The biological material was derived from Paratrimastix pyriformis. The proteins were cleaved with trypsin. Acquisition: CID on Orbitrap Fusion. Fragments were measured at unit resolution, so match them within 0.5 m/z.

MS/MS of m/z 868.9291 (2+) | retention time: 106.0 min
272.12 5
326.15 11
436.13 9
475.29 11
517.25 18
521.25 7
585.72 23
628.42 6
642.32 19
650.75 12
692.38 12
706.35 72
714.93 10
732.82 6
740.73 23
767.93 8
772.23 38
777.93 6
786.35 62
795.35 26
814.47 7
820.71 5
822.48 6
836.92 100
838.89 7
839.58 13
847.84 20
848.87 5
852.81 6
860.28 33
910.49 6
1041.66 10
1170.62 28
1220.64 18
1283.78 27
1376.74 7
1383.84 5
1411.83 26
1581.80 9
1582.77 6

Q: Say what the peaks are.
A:
- 326.15: y2
- 1220.64: y10
- 1376.74: y11
- 517.25: b2
- 839.58: b5
- 910.49: b6
- 1041.66: b7
- 1170.62: b8
- 1283.78: b9
- 1411.83: b10
- 706.35: b10^2
- 786.35: b11^2
- 436.13: y3-H2O
- 822.48: b5-NH3
- 1383.84: a10
- 860.28: p-H2O^2

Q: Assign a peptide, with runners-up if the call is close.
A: (+229.16)-MRPPQAMELQC(+57.02)F (near certain)

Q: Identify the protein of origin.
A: DNA-directed RNA polymerases I and III subunit RPAC1 (PAPYR_4274, A0ABQ8UMP2), residues 204 to 215.